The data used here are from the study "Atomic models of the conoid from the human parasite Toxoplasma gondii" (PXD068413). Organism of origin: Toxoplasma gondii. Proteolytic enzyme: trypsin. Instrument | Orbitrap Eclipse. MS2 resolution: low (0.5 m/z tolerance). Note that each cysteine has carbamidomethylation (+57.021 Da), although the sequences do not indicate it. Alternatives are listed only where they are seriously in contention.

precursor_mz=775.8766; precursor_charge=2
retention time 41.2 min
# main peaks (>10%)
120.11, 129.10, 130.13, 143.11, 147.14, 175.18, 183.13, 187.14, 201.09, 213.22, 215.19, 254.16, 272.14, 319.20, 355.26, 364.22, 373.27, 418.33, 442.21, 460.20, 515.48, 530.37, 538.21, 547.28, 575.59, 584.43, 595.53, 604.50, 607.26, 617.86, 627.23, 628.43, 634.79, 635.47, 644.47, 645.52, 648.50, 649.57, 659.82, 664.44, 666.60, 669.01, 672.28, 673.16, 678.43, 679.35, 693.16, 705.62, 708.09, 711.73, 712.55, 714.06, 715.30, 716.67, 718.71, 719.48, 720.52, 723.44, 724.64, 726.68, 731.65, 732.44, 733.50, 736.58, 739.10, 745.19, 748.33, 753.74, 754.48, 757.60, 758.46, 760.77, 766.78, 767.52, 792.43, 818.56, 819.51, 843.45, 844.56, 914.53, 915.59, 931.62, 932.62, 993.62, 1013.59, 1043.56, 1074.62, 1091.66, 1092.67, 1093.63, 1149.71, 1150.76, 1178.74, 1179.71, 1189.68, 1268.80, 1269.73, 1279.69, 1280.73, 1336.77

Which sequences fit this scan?
AAETSCLVATEVGSR
ID confidence: almost certain

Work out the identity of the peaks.
719.48 y7; 818.56 y8; 1091.66 y10; 766.78 precursor-H2O(2+); 1178.74 y11; 648.50 y6; 547.28 y5; 720.52 y7+i; 819.51 y8+i; 143.11 b2; 931.62 y9; 175.18 y1; 1074.62 y10-NH3; 355.26 b4-H2O; 254.16 b3-H2O; 932.62 y9+i; 649.57 y6+i; 319.20 y3; 530.37 y5-NH3; 373.27 b4; 733.50 b7; 1179.71 y11+i; 272.14 b3; 1279.69 y12; 418.33 y4; 442.21 b5-H2O; 460.20 b5

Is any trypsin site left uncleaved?
No, none.

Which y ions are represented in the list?
y1, y3, y4, y5, y6, y7, y8, y9, y10, y11 and y12.

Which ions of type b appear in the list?
b2, b3, b4, b5 and b7.

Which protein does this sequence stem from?
DEAD/DEAH box helicase family protein (TGME49_279330, A0A125YT38), residues 340 to 354.